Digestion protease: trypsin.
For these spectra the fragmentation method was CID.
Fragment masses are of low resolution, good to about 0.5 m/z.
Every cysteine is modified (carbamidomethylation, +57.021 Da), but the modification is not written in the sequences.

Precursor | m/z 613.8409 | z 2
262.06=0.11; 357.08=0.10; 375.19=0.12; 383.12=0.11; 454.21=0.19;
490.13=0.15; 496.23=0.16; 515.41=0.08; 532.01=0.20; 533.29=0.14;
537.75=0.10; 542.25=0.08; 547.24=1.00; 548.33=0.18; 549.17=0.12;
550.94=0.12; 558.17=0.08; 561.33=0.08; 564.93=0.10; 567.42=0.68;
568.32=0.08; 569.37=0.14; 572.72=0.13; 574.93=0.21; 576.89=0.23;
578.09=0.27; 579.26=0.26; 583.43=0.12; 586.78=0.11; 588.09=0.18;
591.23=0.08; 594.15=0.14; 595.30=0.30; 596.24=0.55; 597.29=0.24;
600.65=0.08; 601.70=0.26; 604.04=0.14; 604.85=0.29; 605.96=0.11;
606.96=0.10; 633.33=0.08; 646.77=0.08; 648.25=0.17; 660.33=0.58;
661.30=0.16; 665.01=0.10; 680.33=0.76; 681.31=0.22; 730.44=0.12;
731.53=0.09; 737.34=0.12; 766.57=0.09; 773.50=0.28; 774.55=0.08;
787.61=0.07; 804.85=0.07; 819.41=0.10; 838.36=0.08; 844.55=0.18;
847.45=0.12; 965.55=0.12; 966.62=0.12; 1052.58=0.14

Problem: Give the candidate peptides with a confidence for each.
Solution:
1. [Gln->pyro-Glu]-QSALALLGDISR - almost certain, 99%

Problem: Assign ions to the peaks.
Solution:
- 547.24: y5
- 680.33: b7
- 567.42: b6
- 660.33: y6
- 604.85: p-H2O(2+)
- 773.50: y7
- 681.31: b7 isotope
- 454.21: b5
- 844.55: y8
- 548.33: y5 isotope
- 661.30: y6 isotope
- 490.13: y4
- 1052.58: b11
- 965.55: b10
- 737.34: b8
- 375.19: y3
- 262.06: y2
- 383.12: b4
- 774.55: y7 isotope
- 568.32: b6 isotope

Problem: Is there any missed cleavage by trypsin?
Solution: No site was missed.